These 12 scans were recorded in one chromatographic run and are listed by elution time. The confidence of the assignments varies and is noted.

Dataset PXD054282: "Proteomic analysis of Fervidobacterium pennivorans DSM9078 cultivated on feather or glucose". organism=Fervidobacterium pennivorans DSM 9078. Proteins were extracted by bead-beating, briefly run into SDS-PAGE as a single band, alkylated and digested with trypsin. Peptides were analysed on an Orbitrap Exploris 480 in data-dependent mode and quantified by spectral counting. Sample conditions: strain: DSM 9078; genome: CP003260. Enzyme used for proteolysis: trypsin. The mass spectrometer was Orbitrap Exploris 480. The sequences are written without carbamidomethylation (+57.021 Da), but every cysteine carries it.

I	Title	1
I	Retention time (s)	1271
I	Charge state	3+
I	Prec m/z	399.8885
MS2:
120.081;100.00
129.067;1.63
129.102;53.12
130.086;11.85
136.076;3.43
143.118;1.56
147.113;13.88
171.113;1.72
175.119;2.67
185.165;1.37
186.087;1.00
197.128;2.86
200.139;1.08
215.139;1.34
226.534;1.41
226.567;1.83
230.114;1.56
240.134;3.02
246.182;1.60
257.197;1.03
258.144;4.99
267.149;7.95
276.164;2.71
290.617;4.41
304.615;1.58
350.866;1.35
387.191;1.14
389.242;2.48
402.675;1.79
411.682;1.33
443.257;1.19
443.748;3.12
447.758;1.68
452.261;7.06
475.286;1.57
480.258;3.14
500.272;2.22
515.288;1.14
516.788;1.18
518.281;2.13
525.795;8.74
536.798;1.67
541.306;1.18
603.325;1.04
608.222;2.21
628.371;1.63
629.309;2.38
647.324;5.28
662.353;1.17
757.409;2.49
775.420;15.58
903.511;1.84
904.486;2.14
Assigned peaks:
| m/z | ion |
|---|---|
| 120.081 | imm. F |
| 129.102 | y1-H2O |
| 775.420 | y6 |
| 147.113 | y1 |
| 130.086 | y1-NH3 |
| 525.795 | y8 2+ |
| 267.149 | a2 |
| 452.261 | y7 2+ |
| 647.324 | y5 |
| 258.144 | y2-H2O |
| 443.748 | y7-NH3 2+ |
| 757.409 | y6-H2O |
| 389.242 | y3 |
| 629.309 | y5-H2O |
| 500.272 | y4-H2O |
| 904.486 | b7-H2O |
| 518.281 | y4 |
| 903.511 | y7 |
| 350.866 | y8 3+ |
| 443.257 | y7-H2O 2+ |
| 516.788 | y8-H2O 2+ |
| 257.197 | int(KK) |
Plausible peptides: {"FFKKEELEK": "99%"}

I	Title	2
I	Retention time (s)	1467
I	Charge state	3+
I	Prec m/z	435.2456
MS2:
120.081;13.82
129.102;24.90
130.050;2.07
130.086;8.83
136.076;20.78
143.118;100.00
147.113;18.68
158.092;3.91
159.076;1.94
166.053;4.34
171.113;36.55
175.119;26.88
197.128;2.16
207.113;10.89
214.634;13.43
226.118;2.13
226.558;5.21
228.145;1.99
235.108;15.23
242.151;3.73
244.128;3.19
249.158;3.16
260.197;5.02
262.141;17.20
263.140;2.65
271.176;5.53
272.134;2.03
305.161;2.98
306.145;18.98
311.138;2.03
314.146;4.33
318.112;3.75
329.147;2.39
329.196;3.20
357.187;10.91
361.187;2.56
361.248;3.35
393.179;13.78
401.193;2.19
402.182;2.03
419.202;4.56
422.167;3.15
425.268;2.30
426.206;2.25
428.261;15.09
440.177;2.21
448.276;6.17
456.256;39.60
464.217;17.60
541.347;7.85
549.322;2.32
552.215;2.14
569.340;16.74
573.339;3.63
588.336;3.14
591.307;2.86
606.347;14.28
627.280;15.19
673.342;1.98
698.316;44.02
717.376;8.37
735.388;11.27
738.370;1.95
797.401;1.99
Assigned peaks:
| m/z | ion |
|---|---|
| 456.256 | b4 |
| 129.102 | y1-H2O |
| 147.113 | y1 |
| 569.340 | b5 |
| 428.261 | a4 |
| 606.347 | y6 |
| 735.388 | y7 |
| 357.187 | b3 |
| 130.086 | y1-NH3 |
| 717.376 | y7-H2O |
| 541.347 | a5 |
| 448.276 | y4 |
| 260.197 | y2 |
| 361.248 | y3 |
| 329.196 | a3 |
| 588.336 | y6-H2O |
| 549.322 | y5 |
| 228.145 | b2 |
| 738.370 | b7-NH3 |
Plausible peptides: {"AREVIEGTSTLK": "99%"}
Probable second peptide in the scan: AVAYAMDK/2 at m/z 434.71, with b2 171.113, b3 242.151, y2 262.141, y3 393.179, y4 464.217, y5 627.280, y6 698.316

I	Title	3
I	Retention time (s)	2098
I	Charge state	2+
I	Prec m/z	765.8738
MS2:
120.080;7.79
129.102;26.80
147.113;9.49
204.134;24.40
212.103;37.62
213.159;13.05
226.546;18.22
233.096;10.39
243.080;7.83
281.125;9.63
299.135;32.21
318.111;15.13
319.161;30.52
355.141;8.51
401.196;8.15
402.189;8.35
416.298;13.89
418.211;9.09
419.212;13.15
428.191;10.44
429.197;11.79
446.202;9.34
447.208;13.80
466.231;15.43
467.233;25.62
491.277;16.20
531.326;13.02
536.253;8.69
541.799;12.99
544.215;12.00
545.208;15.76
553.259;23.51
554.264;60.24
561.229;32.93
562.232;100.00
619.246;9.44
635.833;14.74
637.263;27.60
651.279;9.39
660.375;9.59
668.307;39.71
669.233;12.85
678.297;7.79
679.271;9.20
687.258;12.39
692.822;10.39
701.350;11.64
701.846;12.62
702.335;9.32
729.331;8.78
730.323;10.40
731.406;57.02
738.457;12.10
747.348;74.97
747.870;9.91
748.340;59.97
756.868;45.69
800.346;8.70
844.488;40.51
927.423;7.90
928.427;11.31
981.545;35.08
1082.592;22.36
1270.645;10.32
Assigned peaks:
| m/z | ion |
|---|---|
| 731.406 | y6 |
| 756.868 | prec-H2O 2+ |
| 844.488 | y7 |
| 981.545 | y8 |
| 129.102 | y1-H2O |
| 1082.592 | y9 |
| 491.277 | y8 2+ |
| 318.111 | b3 |
| 635.833 | y11 2+ |
| 416.298 | y3 |
| 531.326 | y4 |
| 541.799 | y9 2+ |
| 701.846 | y12 2+ isotope |
| 687.258 | b6 |
| 429.197 | int(IAED) |
| 701.350 | y12 2+ |
| 233.096 | a2 |
| 692.822 | b12 2+ |
| 1270.645 | y11 |
| 660.375 | y5 |
| 147.113 | y1 |
| 800.346 | b7 |
| 243.080 | b2-H2O |
Plausible peptides: {"EMGMTHIAEDRLK": "99%"}

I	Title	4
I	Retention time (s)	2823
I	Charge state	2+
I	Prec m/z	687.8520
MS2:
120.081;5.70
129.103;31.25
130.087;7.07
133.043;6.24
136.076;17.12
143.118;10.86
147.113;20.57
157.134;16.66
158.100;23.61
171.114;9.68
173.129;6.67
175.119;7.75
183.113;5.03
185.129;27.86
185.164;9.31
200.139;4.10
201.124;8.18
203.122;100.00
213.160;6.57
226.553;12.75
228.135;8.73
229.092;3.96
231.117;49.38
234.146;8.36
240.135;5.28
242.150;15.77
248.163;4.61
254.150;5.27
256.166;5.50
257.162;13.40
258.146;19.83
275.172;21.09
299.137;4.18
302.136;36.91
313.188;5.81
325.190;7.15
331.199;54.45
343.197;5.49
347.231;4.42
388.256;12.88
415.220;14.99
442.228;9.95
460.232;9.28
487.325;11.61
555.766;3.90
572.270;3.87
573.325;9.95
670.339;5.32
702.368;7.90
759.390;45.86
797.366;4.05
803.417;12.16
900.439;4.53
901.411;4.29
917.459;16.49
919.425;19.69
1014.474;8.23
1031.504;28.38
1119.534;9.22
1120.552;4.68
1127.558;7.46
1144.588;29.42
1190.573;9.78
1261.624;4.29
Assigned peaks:
| m/z | ion |
|---|---|
| 203.122 | a2 |
| 331.199 | y3 |
| 231.117 | b2 |
| 129.103 | y1-H2O |
| 1144.588 | y10 |
| 1031.504 | y9 |
| 147.113 | y1 |
| 917.459 | y8 |
| 803.417 | y7 |
| 442.228 | y4-H2O |
| 573.325 | y5 |
| 185.164 | int(VL-CO) |
| 228.135 | int(LN) |
| 234.146 | y2 |
| 1014.474 | y9-NH3 |
| 702.368 | y6 |
| 1127.558 | y10-NH3 |
| 130.087 | y1-NH3 |
| 213.160 | int(VL) |
| 313.188 | y3-H2O |
| 900.439 | y8-NH3 |
| 200.139 | int(LN-CO) |
| 229.092 | int(NN) |
Plausible peptides: {"MVLNNTELEPSK": "99%"}

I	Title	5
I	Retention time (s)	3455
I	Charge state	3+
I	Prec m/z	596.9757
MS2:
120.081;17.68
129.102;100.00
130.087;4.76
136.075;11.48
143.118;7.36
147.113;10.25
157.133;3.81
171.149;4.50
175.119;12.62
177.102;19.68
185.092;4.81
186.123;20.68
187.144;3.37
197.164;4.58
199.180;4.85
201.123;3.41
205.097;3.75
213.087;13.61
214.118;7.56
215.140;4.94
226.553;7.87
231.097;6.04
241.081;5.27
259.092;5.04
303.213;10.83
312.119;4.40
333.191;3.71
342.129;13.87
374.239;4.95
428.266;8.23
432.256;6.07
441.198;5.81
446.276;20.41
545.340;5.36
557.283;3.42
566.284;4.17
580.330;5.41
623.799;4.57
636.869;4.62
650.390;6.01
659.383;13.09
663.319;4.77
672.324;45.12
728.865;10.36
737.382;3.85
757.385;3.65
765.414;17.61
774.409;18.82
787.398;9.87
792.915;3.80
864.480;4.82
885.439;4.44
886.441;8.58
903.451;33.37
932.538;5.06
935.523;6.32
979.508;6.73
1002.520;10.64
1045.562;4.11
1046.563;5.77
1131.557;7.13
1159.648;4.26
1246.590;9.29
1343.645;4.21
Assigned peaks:
| m/z | ion |
|---|---|
| 672.324 | y11 2+ |
| 903.451 | y7 |
| 446.276 | b4 |
| 177.102 | a2 |
| 774.409 | y6 |
| 120.081 | imm. F |
| 342.129 | int(PDE) |
| 213.087 | int(PD) |
| 659.383 | y5 |
| 175.119 | y1 |
| 303.213 | y2 |
| 1002.520 | y8 |
| 728.865 | y12 2+ |
| 787.398 | b7 |
| 1246.590 | y10 |
| 428.266 | b4-H2O |
| 1131.557 | y9 |
| 432.256 | y3 |
| 441.198 | int(PDEV) |
| 545.340 | y4 |
| 185.092 | int(PD-CO) |
| 663.319 | y11-H2O 2+ |
| 623.799 | y10 2+ |
| 885.439 | y7-H2O |
| 1343.645 | y11 |
| 566.284 | y9 2+ |
| 792.915 | y13 2+ |
| 205.097 | b2 |
| 333.191 | b3 |
| 757.385 | y6-NH3 |
| 557.283 | y9-H2O 2+ |
Plausible peptides: {"GFKLPDEVEDNLEKR": "99%"}

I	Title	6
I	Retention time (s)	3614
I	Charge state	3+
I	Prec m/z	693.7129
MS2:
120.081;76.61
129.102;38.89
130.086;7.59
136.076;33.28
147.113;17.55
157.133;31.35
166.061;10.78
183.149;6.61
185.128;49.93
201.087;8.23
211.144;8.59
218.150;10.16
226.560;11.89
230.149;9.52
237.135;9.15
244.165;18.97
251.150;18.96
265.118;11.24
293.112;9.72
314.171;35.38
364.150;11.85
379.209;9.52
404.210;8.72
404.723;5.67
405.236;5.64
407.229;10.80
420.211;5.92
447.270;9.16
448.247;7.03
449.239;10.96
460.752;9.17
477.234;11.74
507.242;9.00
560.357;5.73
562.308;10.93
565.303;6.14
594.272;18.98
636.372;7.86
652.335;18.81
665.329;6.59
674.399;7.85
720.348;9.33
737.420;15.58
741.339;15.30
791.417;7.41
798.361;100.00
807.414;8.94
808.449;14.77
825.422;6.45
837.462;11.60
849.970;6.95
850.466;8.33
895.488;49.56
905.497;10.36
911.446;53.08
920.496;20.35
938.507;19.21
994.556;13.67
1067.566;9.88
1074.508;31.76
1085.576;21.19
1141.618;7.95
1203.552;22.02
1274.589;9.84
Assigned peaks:
| m/z | ion |
|---|---|
| 120.081 | imm. F |
| 895.488 | y8 |
| 129.102 | y1-H2O |
| 136.076 | imm. Y |
| 1085.576 | b9 |
| 920.496 | b8-H2O |
| 938.507 | b8 |
| 244.165 | y2 |
| 147.113 | y1 |
| 737.420 | y6 |
| 808.449 | y7 |
| 994.556 | y9 |
| 837.462 | b7 |
| 562.308 | y10-H2O 2+ |
| 407.229 | y3 |
| 1067.566 | b9-H2O |
| 460.752 | b8-H2O 2+ |
| 447.270 | b4 |
| 211.144 | b2 |
| 1141.618 | y10 |
| 636.372 | y5 |
| 674.399 | b6 |
| 130.086 | y1-NH3 |
| 448.247 | y8 2+ |
| 183.149 | a2 |
| 560.357 | b5 |
Plausible peptides: {"LPVHINYTFVSATTKYPK": "99%"}
Probable second peptide in the scan: LAEYLGFSSSDAK/2 at m/z 694.34, with b2 185.128, y2 218.150, b3 314.171, y4 420.211, b4 477.234, y5 507.242, y6 594.272, y7 741.339, y8 798.361, y9 911.446, y10 1074.508, y11 1203.552, y12 1274.589

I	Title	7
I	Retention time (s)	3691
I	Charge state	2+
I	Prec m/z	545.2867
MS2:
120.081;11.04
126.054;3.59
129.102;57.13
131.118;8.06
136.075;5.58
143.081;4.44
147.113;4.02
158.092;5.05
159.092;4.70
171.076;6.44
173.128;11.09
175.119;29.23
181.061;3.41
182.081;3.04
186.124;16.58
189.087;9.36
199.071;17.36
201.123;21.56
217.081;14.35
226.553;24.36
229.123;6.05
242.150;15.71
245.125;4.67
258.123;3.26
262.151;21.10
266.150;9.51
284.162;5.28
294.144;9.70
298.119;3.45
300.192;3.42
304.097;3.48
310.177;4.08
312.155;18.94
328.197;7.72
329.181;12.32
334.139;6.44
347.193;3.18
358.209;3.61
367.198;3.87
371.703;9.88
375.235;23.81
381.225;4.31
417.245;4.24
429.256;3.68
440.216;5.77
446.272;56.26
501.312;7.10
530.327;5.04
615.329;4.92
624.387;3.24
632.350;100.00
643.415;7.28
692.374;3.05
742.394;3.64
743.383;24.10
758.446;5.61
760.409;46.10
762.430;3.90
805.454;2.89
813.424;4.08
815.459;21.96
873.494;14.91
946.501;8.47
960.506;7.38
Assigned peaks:
| m/z | ion |
|---|---|
| 632.350 | y5 |
| 446.272 | y4 |
| 760.409 | y6 |
| 175.119 | y1 |
| 743.383 | y6-NH3 |
| 375.235 | y3 |
| 201.123 | int(SL) |
| 262.151 | y2 |
| 312.155 | b3-H2O |
| 199.071 | b2-H2O |
| 242.150 | int(LQ) |
| 873.494 | y7 |
| 217.081 | b2 |
| 329.181 | int(SLQ) |
| 173.128 | int(SL-CO) |
| 371.703 | y6-H2O 2+ |
| 189.087 | a2 |
| 440.216 | b4-H2O |
| 158.092 | y1-NH3 |
| 615.329 | y5-NH3 |
| 159.092 | imm. W |
| 245.125 | y2-NH3 |
| 742.394 | y6-H2O |
| 358.209 | y3-NH3 |
| 258.123 | int(WA) |
Plausible peptides: {"ESLQWALSR": "99%"}
Probable second peptide in the scan: AAMGDILIER/2 at m/z 544.79, with b2 143.081, y3 417.245, y4 530.327, y5 643.415, y7 815.459, y8 946.501

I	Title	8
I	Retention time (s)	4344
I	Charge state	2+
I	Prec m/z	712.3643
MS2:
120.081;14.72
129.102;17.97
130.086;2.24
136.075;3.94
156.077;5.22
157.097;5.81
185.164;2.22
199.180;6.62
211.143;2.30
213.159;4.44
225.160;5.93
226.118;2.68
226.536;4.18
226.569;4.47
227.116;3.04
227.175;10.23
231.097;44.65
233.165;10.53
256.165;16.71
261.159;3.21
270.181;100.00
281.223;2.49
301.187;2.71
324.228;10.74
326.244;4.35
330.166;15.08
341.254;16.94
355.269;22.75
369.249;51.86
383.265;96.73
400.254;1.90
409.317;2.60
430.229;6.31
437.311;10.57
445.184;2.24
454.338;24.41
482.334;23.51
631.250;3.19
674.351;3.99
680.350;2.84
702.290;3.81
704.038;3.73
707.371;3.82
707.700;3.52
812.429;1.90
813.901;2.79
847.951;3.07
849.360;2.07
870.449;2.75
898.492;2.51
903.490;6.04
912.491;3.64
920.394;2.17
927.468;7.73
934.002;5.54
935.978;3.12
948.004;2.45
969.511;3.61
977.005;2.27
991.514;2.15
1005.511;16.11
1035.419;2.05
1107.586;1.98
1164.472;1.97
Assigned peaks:
| m/z | ion |
|---|---|
| 129.102 | y1-H2O |
| 120.081 | imm. F |
| 903.490 | y9 |
| 301.187 | y3 |
| 130.086 | y1-NH3 |
| 1107.586 | y11 |
| 400.254 | y4 |
Plausible peptides: {"TTNGFGGFEIVGPK": "90%"}

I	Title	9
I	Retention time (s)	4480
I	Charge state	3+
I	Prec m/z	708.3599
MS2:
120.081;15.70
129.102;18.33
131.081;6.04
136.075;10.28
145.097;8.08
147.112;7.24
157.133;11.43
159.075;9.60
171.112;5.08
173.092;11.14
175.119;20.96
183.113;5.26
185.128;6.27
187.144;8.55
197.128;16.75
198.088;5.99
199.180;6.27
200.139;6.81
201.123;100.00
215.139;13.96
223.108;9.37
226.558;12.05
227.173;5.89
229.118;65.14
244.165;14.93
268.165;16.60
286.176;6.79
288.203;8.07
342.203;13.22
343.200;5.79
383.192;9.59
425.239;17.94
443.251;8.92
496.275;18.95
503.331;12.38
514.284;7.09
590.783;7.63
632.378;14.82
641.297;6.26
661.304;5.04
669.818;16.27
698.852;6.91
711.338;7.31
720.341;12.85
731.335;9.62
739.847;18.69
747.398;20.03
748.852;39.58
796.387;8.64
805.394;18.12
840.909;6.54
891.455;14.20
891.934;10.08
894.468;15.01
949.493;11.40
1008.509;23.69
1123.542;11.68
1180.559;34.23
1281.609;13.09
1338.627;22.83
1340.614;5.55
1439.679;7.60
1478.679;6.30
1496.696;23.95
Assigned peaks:
| m/z | ion |
|---|---|
| 201.123 | a2 |
| 229.118 | b2 |
| 748.852 | y14 2+ |
| 1180.559 | y10 |
| 1496.696 | y14 |
| 1008.509 | y8 |
| 1338.627 | y12 |
| 175.119 | y1 |
| 747.398 | y6 |
| 496.275 | b5-H2O |
| 739.847 | y14-H2O 2+ |
| 805.394 | y15 2+ |
| 425.239 | b4-H2O |
| 197.128 | int(IT-H2O) |
| 268.165 | int(ITA-H2O) |
| 669.818 | y12 2+ |
| 120.081 | imm. F |
| 894.468 | y7 |
| 632.378 | y5 |
| 215.139 | int(IT) |
| 342.203 | b3 |
| 1281.609 | y11 |
| 720.341 | y13 2+ |
| 503.331 | y4 |
| 1123.542 | y9 |
| 157.133 | int(AI-CO) |
| 173.092 | int(TA) |
| 159.075 | int(GT) |
| 443.251 | b4 |
| 796.387 | y15-H2O 2+ |
| 187.144 | int(IT-CO) |
| 145.097 | int(TA-CO) |
| 288.203 | y2 |
| 590.783 | y10 2+ |
| 1439.679 | y13 |
| 711.338 | y13-H2O 2+ |
| 514.284 | b5 |
| 200.139 | y3-NH3 2+ |
| 286.176 | int(ITA) |
| 840.909 | y16 2+ |
| 1478.679 | y14-H2O |
| 185.128 | int(AI) |
| 199.180 | int(II-CO) |
| 131.081 | int(GT-CO) |
| 227.173 | int(II) |
| 343.200 | int(TAIG) |
| 171.112 | int(IG) |
| 661.304 | y12-NH3 2+ |
Plausible peptides: {"DIITAIGTGTGDNFDESKLR": "99%"}

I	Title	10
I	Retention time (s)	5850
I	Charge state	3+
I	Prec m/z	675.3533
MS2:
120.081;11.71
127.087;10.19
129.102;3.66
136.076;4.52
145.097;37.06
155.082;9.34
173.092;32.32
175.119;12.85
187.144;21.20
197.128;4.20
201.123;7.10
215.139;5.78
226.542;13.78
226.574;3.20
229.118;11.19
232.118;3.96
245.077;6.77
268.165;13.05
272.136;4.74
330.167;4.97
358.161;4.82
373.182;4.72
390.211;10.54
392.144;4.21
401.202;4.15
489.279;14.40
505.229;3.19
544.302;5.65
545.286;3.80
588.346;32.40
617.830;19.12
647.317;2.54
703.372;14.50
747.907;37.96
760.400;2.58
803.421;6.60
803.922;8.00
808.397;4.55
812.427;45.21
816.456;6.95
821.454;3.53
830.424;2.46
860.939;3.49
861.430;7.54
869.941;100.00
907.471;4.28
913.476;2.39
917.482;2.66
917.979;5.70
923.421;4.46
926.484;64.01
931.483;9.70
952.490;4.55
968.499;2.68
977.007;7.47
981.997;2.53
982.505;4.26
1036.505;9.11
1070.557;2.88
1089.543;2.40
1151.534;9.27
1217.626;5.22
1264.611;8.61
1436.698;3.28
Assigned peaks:
| m/z | ion |
|---|---|
| 869.941 | y14 2+ |
| 926.484 | y15 2+ |
| 812.427 | y13 2+ |
| 747.907 | y12 2+ |
| 145.097 | a2 |
| 588.346 | y5 |
| 173.092 | b2 |
| 187.144 | int(TL-CO) |
| 617.830 | y10 2+ |
| 703.372 | y6 |
| 489.279 | y4 |
| 268.165 | b3-H2O |
| 175.119 | y1 |
| 120.081 | imm. F |
| 229.118 | int(LD) |
| 390.211 | y3 |
| 931.483 | y8 |
| 155.082 | b2-H2O |
| 803.922 | y13-NH3 2+ |
| 861.430 | y14-NH3 2+ |
| 977.007 | y16 2+ |
| 201.123 | int(VT) |
| 816.456 | y7 |
| 245.077 | int(DE) |
| 803.421 | y13-H2O 2+ |
| 215.139 | int(TL) |
| 917.979 | y15-H2O 2+ isotope |
| 1217.626 | y10-NH3 |
| 330.167 | int(TLD) |
| 358.161 | int(LDE) |
| 272.136 | y2-NH3 |
| 373.182 | y3-NH3 |
| 392.144 | int(DEF) |
| 197.128 | int(TL-H2O) |
| 401.202 | b4 |
| 860.939 | y14-H2O 2+ |
| 1436.698 | b12 |
| 505.229 | int(LDEF) |
| 1070.557 | y9-NH3 |
| 968.499 | y16-NH3 2+ |
| 917.482 | y15-H2O 2+ |
| 913.476 | y8-H2O |
Plausible peptides: {"ATLDEFLFRDLDVVTNR": "99%"}

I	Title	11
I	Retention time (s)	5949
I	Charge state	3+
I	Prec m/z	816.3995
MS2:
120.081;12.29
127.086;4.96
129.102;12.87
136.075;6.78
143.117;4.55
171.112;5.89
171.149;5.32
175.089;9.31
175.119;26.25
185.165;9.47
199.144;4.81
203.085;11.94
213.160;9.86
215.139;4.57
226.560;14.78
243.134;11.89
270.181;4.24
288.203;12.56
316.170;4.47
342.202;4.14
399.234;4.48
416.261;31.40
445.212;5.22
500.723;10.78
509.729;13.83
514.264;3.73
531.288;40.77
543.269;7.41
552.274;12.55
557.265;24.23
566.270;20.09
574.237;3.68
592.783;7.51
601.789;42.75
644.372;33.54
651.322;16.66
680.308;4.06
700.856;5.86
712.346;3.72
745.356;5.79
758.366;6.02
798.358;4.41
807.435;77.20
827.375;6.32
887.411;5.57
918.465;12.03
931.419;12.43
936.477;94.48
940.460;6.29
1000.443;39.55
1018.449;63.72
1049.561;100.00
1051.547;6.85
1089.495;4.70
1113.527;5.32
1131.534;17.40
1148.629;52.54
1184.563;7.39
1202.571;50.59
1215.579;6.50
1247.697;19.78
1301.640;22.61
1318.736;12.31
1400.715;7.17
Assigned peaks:
| m/z | ion |
|---|---|
| 129.102 | y1-H2O |
| 120.081 | imm. F |
| 1215.579 | y9 |
| 827.375 | y6 |
| 940.460 | y7 |
| 745.356 | b7-H2O |
| 680.308 | y5 |
Plausible peptides: {"AKDPFFGNQQVFQLFSEWMK": "60%"}
Probable second peptide in the scan: AMLEKGDADSIAVVLEYLDQLR/3 at m/z 817.09, with y1 175.119, b2 203.085, y2 288.203, b3 316.170, y3 416.261, b4 445.212, y4 531.288, y5 644.372, y6 807.435, b9 931.419, y7 936.477, b10 1018.449, y8 1049.561, b11 1131.534, y9 1148.629, b12 1202.571, y10 1247.697, b13 1301.640, y11 1318.736, b14 1400.715

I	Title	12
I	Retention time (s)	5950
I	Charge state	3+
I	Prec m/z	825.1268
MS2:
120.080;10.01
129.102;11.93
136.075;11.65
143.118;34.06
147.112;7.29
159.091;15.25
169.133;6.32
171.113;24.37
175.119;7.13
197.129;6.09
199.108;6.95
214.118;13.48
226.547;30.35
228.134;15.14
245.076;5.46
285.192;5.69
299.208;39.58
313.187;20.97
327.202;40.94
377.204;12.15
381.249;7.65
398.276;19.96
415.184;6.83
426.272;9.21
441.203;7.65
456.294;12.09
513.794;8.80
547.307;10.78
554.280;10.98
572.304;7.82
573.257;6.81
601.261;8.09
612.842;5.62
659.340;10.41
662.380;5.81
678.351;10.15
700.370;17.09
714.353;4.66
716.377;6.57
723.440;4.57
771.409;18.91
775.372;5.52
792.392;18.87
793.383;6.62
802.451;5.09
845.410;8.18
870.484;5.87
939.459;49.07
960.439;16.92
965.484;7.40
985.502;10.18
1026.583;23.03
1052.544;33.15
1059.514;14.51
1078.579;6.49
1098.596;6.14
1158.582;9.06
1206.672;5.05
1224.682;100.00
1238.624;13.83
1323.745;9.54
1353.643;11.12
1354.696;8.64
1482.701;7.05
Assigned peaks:
| m/z | ion |
|---|---|
| 1026.583 | b21-H2O 2+ |
| 771.409 | y8 |
| 700.370 | y7 |
| 377.204 | y8-H2O 2+ |
| 554.280 | b5 |
| 985.502 | y10 |
| 572.304 | y5 |
| 441.203 | b4 |
| 175.119 | y1 |
| 1098.596 | y11 |
| 870.484 | y9 |
| 802.451 | b15 2+ |
Plausible peptides: {"LPDDIPEKLALAVLDVAGAPAQTR": "90%"}
Probable second peptide in the scan: LGGVVPTPDEILQALK/2 at m/z 825.48, with y1 147.112, b2 171.113, b3 228.134, b4 327.202, b5 426.272, b11 1078.579, y11 1224.682, y12 1323.745